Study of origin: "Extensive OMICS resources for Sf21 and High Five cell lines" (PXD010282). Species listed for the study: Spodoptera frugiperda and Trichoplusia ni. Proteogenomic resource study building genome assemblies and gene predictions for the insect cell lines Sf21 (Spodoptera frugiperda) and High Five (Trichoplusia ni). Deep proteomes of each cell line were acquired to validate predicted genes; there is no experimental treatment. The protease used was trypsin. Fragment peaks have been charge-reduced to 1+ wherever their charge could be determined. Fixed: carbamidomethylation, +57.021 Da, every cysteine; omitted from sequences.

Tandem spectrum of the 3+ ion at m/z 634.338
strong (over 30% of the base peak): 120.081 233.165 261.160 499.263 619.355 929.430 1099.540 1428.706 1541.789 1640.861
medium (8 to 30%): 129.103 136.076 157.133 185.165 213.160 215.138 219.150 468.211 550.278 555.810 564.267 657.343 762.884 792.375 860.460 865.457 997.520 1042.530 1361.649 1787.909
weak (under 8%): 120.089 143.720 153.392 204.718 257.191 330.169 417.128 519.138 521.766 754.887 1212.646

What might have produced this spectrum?
IFVLDTLGLHDITSNDK, probability 99%

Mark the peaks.
* 120.081 = imm F
* 129.103 = y1-H2O
* 185.165 = internal VL-CO
* 213.160 = internal VL
* 215.138 = internal TL
* 233.165 = a2
* 261.160 = b2
* 330.169 = y6-H2O++
* 521.766 = y9++
* 550.278 = y10++
* 564.267 = y5
* 657.343 = y12++
* 762.884 = y14-NH3++
* 792.375 = y7
* 929.430 = y8
* 1042.530 = y9
* 1099.540 = y10
* 1212.646 = y11
* 1428.706 = y13
* 1541.789 = y14
* 1640.861 = y15
* 1787.909 = y16

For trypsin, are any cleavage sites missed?
No missed sites.